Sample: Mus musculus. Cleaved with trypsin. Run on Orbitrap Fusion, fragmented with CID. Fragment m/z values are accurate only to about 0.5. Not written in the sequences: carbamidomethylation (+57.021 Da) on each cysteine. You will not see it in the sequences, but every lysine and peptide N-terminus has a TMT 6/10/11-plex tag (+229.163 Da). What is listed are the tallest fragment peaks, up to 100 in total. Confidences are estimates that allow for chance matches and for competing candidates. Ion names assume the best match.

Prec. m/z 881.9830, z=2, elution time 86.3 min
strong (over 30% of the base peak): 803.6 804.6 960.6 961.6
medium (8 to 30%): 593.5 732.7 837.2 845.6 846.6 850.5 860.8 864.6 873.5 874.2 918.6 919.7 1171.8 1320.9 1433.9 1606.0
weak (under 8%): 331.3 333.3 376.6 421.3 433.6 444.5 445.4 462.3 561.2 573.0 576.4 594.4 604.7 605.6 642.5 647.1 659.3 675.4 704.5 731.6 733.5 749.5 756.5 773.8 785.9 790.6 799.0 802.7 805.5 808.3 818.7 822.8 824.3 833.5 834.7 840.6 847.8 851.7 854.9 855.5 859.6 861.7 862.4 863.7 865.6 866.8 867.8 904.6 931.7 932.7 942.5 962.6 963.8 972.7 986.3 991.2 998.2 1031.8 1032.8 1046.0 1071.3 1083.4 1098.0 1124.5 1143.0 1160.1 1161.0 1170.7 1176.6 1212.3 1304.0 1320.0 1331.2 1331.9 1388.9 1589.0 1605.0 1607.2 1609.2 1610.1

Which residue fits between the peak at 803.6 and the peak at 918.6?
That is a gap of 115.0, so it matches aspartate (D) (residue mass 115.0).

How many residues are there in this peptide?
Peptide length = 11 residues.

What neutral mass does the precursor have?
Take the m/z, subtract 1.00728, multiply what remains by 2, and you get 1761.951 Da.

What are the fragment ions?
* 331.3 = b1
* 444.5 = b2
* 593.5 = y3
* 594.4 = y3+i
* 704.5 = a4
* 732.7 = b4
* 733.5 = b4+i
* 803.6 = y5
* 845.6 = b5
* 918.6 = y6
* 960.6 = b6
* 1170.7 = b8

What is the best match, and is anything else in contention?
{"TICQLDPICGK": "99%"}

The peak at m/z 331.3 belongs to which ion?
You are looking at b1 at m/z 331.3, which corresponds to the first residue (T), charge 1+.

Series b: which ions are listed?
b1, b2, b4, b5, b6 and b8.